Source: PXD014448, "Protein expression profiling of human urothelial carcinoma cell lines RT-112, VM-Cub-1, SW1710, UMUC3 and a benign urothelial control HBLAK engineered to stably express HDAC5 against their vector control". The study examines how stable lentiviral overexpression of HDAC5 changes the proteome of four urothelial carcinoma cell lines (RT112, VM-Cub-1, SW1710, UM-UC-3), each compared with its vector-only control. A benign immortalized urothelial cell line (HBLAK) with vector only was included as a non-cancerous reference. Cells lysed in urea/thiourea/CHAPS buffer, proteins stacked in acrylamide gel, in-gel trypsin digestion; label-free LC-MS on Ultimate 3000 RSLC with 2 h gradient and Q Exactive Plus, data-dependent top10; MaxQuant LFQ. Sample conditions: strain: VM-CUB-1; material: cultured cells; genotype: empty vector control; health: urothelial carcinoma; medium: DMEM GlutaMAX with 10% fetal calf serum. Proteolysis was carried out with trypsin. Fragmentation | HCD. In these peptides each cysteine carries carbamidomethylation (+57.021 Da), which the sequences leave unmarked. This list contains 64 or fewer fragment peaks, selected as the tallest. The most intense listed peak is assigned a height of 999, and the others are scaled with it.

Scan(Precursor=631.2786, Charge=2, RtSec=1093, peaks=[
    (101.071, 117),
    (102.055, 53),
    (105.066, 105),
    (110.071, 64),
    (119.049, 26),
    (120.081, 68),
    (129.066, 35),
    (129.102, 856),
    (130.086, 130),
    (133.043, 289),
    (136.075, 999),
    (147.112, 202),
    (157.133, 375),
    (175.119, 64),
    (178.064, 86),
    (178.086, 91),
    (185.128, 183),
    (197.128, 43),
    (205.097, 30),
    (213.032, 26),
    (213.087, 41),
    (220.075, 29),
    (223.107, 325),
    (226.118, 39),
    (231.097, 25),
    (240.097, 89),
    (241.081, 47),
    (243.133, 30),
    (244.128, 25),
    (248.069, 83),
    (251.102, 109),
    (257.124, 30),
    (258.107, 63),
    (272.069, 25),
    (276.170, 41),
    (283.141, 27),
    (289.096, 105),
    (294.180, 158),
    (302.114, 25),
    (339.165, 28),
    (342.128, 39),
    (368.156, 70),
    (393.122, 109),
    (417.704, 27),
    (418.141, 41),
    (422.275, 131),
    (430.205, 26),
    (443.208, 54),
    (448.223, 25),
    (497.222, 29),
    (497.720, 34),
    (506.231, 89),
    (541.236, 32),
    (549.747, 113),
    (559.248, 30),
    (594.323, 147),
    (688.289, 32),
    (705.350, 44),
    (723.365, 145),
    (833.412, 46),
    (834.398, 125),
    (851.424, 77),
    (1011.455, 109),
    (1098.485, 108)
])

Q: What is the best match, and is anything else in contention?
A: YSCQEGDKFK
P(correct): 99%

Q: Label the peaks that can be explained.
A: 147.112 -> y1, 294.180 -> y2, 422.275 -> y3, 594.323 -> y5, 723.365 -> y6, 851.424 -> y7, 1011.455 -> y8, 506.231 -> y8^2, 1098.485 -> y9, 549.747 -> y9^2, 251.102 -> b2, 129.102 -> y1-18, 130.086 -> y1-17, 276.170 -> y2-18, 705.350 -> y6-18, 833.412 -> y7-18, 834.398 -> y7-17, 417.704 -> y7-17^2, 497.222 -> y8-18^2, 497.720 -> y8-17^2, 541.236 -> y9-17^2, 393.122 -> b3-18, 223.107 -> a2, 220.075 -> internal SC-28, 240.097 -> internal QE-18, 244.128 -> internal DK, 248.069 -> internal SC, 258.107 -> internal QE, 289.096 -> internal CQ, 418.141 -> internal CQE, 101.071 -> immonium Q, 102.055 -> immonium E, 120.081 -> immonium F, 133.043 -> immonium C(cam), 136.075 -> immonium Y

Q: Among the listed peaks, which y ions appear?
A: y1, y2, y3, y5, y6, y7, y8 and y9.

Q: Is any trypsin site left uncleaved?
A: Yes: after K8 (1 in all).

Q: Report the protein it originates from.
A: Protein S100-A2 (S100A2, P29034), residues 20 to 29.

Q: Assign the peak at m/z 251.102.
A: m/z 251.102 is labelled b2, which refers to the first 2 residues (YS), charge 1+.